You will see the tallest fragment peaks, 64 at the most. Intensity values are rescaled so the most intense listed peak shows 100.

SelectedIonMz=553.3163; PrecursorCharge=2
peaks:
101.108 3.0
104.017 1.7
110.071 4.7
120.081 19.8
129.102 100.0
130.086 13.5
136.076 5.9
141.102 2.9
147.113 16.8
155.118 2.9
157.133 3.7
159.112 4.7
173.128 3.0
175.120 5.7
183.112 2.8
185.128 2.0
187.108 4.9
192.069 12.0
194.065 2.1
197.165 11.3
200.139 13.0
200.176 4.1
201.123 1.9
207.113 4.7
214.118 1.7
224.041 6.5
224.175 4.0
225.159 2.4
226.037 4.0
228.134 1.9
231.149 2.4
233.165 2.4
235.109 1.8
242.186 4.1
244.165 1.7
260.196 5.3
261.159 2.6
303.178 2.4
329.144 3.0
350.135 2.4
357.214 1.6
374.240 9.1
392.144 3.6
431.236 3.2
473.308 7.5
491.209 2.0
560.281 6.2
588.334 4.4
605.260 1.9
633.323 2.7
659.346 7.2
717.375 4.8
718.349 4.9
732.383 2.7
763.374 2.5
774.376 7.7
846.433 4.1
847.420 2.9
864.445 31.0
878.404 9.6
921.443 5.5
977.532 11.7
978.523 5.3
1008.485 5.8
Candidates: {"KLFEDVNIK": "near certain"}
Modified residues: none
Calculated monoisotopic mass: 1104.6179 Da
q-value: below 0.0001
From protein: Uncharacterized ABC transporter ATP-binding protein YkpA (ykpA, O31716)
Species: Bacillus subtilis
Residues the ladder does not order: none
Annotation:
| m/z | ion |
|---|---|
| 101.108 | a1 |
| 120.081 | imm(F) |
| 129.102 | y1-H2O |
| 130.086 | y1-NH3 |
| 147.113 | y1 |
| 224.175 | b2-H2O |
| 225.159 | b2-NH3 |
| 242.186 | b2 |
| 260.196 | y2 |
| 329.144 | int(DVN) |
| 357.214 | y3-NH3 |
| 374.240 | y3 |
| 392.144 | int(FED) |
| 473.308 | y4 |
| 491.209 | int(FEDV) |
| 588.334 | y5 |
| 633.323 | b5 |
| 717.375 | y6 |
| 846.433 | b7 |
| 847.420 | y7-NH3 |
| 864.445 | y7 |
| 977.532 | y8 |

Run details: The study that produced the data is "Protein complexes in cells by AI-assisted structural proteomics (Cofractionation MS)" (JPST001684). This sample is of Bacillus subtilis subsp. subtilis str. 168 origin. Sample details: strain: 168. Digest: trypsin. The instrument in this experiment was Q Exactive.